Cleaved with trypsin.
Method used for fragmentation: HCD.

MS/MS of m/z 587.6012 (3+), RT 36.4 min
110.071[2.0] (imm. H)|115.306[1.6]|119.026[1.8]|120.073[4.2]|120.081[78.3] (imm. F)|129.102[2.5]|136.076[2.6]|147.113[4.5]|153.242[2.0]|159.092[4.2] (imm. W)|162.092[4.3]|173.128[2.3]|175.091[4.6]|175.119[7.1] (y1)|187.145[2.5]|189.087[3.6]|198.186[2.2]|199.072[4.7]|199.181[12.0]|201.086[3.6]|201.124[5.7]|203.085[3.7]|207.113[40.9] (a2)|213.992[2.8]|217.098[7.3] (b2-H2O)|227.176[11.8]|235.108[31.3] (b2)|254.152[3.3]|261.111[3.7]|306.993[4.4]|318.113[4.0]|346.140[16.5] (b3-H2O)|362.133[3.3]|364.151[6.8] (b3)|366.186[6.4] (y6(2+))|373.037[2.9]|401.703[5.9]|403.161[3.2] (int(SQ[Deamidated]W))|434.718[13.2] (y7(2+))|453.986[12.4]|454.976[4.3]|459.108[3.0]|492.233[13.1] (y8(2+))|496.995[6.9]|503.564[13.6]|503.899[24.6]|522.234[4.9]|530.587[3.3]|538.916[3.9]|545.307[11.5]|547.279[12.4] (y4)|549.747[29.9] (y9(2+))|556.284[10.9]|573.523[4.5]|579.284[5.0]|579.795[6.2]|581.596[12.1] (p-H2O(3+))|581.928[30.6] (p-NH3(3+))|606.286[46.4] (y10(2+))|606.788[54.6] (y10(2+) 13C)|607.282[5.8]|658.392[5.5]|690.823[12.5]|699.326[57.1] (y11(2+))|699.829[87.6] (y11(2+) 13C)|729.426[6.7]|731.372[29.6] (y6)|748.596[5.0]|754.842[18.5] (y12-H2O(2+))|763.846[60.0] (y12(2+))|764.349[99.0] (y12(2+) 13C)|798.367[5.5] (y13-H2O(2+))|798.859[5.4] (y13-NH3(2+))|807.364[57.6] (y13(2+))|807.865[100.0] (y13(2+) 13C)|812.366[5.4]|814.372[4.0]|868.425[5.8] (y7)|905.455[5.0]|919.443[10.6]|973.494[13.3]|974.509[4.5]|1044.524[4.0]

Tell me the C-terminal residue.
Arginine, written R.

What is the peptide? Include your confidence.
FSQ[Deamidated]WLDDHPSEKDR
Assignment confidence: secure
Lower-ranked matches: nothing close